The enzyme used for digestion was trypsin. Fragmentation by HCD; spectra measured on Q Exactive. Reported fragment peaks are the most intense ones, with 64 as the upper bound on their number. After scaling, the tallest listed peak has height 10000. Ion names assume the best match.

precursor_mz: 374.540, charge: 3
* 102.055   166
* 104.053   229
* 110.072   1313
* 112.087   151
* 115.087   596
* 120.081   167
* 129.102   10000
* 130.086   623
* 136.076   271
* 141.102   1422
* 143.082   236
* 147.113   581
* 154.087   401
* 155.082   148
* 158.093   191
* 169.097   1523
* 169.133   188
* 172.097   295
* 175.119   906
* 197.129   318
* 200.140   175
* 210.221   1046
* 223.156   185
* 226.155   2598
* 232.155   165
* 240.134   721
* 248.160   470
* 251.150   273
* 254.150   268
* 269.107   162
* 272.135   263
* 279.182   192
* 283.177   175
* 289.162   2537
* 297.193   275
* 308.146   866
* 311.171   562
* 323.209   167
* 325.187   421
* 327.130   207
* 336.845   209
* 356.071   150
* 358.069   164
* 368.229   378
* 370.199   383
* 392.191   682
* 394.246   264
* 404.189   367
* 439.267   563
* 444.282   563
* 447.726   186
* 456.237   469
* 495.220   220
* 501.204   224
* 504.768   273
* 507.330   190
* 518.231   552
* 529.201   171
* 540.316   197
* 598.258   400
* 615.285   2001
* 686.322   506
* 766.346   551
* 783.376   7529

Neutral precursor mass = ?
From (m/z − 1.00728) × 3 we get 1120.598 Da.

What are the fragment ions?
112.087 immonium R-NH3 | 158.093 y1-NH3 | 175.119 y1 | 272.135 y2-NH3 | 289.162 y2 | 297.193 internal KPA | 308.146 y5 2+ | 323.209 internal PKP | 327.130 internal PND | 336.845 y9 3+ | 392.191 y7 2+ | 394.246 internal PKPA | 404.189 y3 | 447.726 y8-NH3 2+ | 456.237 y8 2+ | 495.220 internal PAPND | 501.204 y4-NH3 | 504.768 y9 2+ | 507.330 b5 | 518.231 y4 | 598.258 y5-NH3 | 615.285 y5 | 686.322 y6 | 766.346 y7-NH3 | 783.376 y7

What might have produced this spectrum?
IPKPAPNDNR
Confidence: high
Alternatives: nothing close